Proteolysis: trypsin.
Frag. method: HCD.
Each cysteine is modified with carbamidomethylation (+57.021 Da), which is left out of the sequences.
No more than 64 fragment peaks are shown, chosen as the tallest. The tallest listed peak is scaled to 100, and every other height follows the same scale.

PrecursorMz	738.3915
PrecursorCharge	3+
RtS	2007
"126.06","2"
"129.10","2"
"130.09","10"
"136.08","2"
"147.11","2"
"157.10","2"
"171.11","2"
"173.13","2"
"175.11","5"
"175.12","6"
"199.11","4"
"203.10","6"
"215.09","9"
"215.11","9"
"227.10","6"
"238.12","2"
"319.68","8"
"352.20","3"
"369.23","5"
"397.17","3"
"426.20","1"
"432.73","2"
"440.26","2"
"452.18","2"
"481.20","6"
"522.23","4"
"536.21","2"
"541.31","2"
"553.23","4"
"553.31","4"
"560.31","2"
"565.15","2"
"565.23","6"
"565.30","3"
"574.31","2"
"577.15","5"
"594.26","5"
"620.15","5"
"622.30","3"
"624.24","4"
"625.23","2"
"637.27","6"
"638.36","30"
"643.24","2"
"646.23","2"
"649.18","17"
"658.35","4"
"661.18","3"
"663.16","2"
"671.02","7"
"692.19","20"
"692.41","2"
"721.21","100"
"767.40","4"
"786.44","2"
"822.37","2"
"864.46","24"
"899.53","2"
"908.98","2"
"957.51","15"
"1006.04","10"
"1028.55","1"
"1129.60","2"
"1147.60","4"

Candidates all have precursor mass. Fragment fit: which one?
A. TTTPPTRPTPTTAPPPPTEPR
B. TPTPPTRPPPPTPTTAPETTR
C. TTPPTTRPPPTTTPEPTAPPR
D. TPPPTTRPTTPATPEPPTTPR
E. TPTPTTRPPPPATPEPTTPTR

Option C, TTPPTTRPPPTTTPEPTAPPR. b and y ions with a match: 3 for A, 4 for B, 15 for C, 4 for D and 5 for E.

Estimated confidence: 0.99
Matched peaks:
  638.36 y6
  864.46 y8
  957.51 y18 2+
  1006.04 y19 2+
  319.68 y6 2+
  671.02 y19 3+
  175.12 y1
  203.10 b2
  175.11 a2
  369.23 y3
  553.31 internal-PPTTR
  1147.60 b11
  767.40 y7
  352.20 y3-NH3
  565.30 b11-H2O 2+
  541.31 y5
  908.98 y17 2+
  440.26 y4
  574.31 b11 2+
  432.73 y8 2+
  1129.60 b11-H2O
  1028.55 b10-H2O